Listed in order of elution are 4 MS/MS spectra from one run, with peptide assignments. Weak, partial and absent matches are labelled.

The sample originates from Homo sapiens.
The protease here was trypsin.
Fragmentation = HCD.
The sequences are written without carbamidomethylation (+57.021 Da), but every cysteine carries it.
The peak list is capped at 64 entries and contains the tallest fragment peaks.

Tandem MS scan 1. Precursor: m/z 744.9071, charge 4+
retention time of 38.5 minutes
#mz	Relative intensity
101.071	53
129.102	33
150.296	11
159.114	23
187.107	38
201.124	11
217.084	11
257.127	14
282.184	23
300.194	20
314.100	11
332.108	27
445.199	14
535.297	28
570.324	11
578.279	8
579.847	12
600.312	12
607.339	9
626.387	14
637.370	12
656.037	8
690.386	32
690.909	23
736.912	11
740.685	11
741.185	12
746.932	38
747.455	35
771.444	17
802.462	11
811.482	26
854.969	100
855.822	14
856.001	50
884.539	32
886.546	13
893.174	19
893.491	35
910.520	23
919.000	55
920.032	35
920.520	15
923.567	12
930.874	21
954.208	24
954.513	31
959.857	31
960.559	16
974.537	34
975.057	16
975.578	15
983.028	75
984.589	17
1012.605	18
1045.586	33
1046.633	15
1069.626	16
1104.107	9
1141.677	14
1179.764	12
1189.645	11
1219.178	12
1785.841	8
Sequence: VSLLKDDLQGAQSEIEAKQEIQHLRK
Certainty: 0.90
Explained peaks: {"101.07": "immonium Q", "129.10": "y1-H2O", "159.11": "a2", "187.11": "b2", "257.13": "internal QGA", "282.18": "b3-H2O", "300.19": "b3", "535.30": "b10++", "570.32": "y14+++", "690.39": "y11++", "746.93": "y12++", "854.97": "y14++", "919.00": "y15++", "954.51": "y16++", "959.86": "y25+++", "983.03": "y17++"}

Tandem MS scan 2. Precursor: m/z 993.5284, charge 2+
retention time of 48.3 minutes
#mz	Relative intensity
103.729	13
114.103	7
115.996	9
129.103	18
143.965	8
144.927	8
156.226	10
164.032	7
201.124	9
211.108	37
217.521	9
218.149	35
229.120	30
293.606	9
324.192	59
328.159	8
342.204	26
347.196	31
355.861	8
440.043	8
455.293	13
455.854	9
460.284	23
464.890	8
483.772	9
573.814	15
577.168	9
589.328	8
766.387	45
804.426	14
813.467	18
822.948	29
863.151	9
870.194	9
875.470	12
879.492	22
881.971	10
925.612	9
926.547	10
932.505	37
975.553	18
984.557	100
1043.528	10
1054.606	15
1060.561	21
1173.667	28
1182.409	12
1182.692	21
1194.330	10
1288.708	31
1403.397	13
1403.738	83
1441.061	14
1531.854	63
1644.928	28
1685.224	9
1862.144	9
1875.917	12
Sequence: [Acetyl]-VSLLKDDLQGAQSEIEAK
Certainty: 0.90
Explained peaks: {"129.10": "y1-H2O", "201.12": "a2", "211.11": "b2-H2O", "218.15": "y2", "229.12": "b2", "324.19": "b3-H2O", "342.20": "b3", "347.20": "y3", "455.29": "b4", "460.28": "y4", "589.33": "y5", "766.39": "y14++", "804.43": "y7", "822.95": "y15++", "875.47": "y8", "1043.53": "y10-NH3", "1054.61": "b9"}

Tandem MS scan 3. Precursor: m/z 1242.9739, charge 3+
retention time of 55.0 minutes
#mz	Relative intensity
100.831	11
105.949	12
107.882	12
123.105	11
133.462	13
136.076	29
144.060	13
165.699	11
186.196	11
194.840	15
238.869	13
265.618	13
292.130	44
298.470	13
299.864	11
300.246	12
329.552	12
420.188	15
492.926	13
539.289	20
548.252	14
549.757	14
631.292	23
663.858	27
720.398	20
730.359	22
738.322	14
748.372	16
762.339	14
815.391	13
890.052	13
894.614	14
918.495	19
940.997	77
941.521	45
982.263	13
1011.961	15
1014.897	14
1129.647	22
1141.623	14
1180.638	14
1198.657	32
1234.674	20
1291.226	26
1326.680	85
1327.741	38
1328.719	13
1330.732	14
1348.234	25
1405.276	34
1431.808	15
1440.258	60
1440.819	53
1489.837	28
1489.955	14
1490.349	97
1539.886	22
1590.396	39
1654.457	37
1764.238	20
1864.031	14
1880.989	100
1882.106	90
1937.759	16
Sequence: YQQQTVVAIDLAGDETIPGSSLLPGHVQAYQEAVK with an M+1 precursor
Certainty: 0.60
Explained peaks: {"136.08": "immonium Y", "292.13": "b2", "420.19": "b3", "548.25": "b4", "631.29": "b5-H2O", "730.36": "b6-H2O", "748.37": "b6", "941.00": "y18++", "1326.68": "y12", "1440.26": "y28++", "1880.99": "y18"}

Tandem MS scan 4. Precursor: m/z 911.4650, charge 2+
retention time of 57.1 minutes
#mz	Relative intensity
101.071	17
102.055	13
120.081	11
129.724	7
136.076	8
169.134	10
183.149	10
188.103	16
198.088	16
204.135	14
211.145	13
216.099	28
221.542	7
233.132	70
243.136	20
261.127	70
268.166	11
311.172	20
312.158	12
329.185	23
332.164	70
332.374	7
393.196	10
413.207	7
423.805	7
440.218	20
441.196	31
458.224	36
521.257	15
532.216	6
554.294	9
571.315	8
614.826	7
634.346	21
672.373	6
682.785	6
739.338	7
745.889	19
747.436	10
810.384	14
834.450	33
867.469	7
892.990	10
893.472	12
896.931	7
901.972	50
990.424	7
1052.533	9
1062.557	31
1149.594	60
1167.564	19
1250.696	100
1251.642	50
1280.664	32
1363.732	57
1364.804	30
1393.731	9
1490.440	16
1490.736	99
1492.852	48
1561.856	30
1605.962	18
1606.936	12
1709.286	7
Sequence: QSLELTSDLSILQMSR with an M+1 precursor
Certainty: 0.90
Explained peaks: {"101.07": "a1", "102.06": "immonium E", "188.10": "a2", "198.09": "b2-H2O", "216.10": "b2", "311.17": "b3-H2O", "312.16": "b3-NH3", "329.19": "b3", "393.20": "y3", "440.22": "b4-H2O", "441.20": "b4-NH3", "458.22": "b4", "521.26": "y4", "554.29": "b5-NH3", "571.32": "b5", "634.35": "y5", "672.37": "b6", "747.44": "y6", "834.45": "y7", "901.97": "precursor-H2O++", "1062.56": "y9", "1149.59": "y10", "1363.73": "y12"}